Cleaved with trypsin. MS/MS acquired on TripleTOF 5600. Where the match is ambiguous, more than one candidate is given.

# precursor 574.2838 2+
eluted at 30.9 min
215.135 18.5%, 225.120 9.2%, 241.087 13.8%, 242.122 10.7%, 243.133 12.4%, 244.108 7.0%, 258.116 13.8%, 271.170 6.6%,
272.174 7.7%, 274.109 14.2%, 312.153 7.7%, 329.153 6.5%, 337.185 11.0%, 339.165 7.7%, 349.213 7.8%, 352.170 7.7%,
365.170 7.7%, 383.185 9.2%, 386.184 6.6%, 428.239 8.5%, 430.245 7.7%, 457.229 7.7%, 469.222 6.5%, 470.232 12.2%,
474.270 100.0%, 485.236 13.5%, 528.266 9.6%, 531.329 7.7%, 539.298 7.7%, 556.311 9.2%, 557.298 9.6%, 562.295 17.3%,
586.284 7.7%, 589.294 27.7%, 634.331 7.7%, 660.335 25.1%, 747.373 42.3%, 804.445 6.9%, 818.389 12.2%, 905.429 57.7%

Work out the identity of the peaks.
474.270 y4 | 589.294 y5 +D | 660.335 y6 +A | 747.373 y7 +S | 818.389 y8 +A | 905.429 y9 +S | 243.133 b2 +EL | 225.120 b2-18 | 312.153 b3-18 | 470.232 b5-18 | 215.135 a2

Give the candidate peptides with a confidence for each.
ELSASADPTTR (0.99)

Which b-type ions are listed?
b2.

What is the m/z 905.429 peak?
At m/z 905.429 the ion is y9, which denotes the last 9 residues (SASADPTTR), charge 1+.

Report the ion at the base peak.
m/z 474.270: y4, the last 4 residues (PTTR), charge 1+.